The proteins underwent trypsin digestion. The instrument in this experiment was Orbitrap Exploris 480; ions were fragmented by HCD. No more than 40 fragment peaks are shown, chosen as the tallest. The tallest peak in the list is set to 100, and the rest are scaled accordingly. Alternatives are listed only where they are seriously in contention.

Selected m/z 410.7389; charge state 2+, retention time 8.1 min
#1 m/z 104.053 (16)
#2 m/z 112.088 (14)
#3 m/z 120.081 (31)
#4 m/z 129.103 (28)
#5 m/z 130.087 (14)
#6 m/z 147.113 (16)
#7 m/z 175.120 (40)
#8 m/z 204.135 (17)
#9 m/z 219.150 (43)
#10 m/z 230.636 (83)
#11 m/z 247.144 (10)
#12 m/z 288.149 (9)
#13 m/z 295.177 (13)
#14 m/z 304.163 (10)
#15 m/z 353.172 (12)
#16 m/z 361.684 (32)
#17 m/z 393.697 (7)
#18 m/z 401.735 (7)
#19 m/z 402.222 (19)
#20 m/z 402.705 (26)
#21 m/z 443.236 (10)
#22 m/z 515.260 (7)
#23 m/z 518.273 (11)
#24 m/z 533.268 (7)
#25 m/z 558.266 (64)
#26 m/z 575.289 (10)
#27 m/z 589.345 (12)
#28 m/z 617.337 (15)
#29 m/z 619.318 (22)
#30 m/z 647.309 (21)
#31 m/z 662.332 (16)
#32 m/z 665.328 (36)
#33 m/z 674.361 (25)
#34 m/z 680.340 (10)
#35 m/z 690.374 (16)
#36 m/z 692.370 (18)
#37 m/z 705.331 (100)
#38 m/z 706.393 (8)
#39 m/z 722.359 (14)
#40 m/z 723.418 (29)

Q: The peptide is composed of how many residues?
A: 7 residues in total.

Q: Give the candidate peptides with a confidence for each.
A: PSRYLGK
Confidence in the match: 90%

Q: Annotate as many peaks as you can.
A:
R-NH3 immonium 112.09
y1-H2O 129.10
y1-NH3 130.09
y1 147.11
y2 204.14
precursor-H2O++ 401.74
precursor-NH3++ 402.22
a5 589.35
b5 617.34
b6 674.36
y6-NH3 706.39
y6 723.42

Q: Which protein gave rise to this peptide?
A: Enolase (eno, A0A1M6C4K1, Desulfofundulus thermosubterraneus), residues 57 to 63.

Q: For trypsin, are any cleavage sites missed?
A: Missed after R3; count 1.

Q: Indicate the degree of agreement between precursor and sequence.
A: Theoretical m/z 410.7374; mass error +3.6 ppm.